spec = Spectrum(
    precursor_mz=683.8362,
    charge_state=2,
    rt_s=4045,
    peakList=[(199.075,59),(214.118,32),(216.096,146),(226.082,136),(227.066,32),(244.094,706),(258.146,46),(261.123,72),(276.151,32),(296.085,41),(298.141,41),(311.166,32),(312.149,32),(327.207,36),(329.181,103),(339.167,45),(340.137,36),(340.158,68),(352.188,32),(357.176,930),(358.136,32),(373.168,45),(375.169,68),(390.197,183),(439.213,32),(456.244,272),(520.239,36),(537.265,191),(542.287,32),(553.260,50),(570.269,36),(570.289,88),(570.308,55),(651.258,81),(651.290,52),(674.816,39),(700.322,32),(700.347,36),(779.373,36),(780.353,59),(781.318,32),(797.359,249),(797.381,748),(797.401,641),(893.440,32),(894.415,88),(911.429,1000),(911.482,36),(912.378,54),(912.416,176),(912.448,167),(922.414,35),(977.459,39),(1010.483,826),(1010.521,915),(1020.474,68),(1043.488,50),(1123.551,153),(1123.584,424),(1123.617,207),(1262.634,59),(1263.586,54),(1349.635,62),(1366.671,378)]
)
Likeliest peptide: NEIVNPYFNEK
Match confidence: very high, 99%
Alternative assignments: none close
Formula: C62H91N15O20; Monoisotopic mass: 1365.6565 Da; Matched intensity: 61%; Backbone bonds with an ion: 8 of 10; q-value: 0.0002; Taxon: Fasciola hepatica; Stretches of unproven order: N1-E2, E10-K11
What each peak is: 276.151 (y2) | 390.197 (y3) | 537.265 (y4) | 700.322 (y5) | 797.381 (y6) | 911.429 (y7) | 1010.483 (y8) | 1123.584 (y9) | 244.094 (b2) | 357.176 (b3) | 456.244 (b4) | 570.289 (b5) | 977.459 (b8) | 258.146 (y2-H2O) | 373.168 (y3-NH3) | 520.239 (y4-NH3) | 779.373 (y6-H2O) | 780.353 (y6-NH3) | 894.415 (y7-NH3) | 226.082 (b2-H2O) | 227.066 (b2-NH3) | 339.167 (b3-H2O) | 439.213 (b4-NH3) | 553.260 (b5-NH3) | 216.096 (a2) | 329.181 (a3) | 542.287 (a5) | 214.118 (internal VN) | 261.123 (internal PY)

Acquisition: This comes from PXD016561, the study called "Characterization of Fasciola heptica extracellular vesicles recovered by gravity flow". The sample analysed here came from Fasciola hepatica. Recorded for this sample: material: extracellular vesicles from excretory-secretory products; time: adult stage, 5 h culture; extract: gravity flow dialysis isolation. The digesting enzyme was trypsin.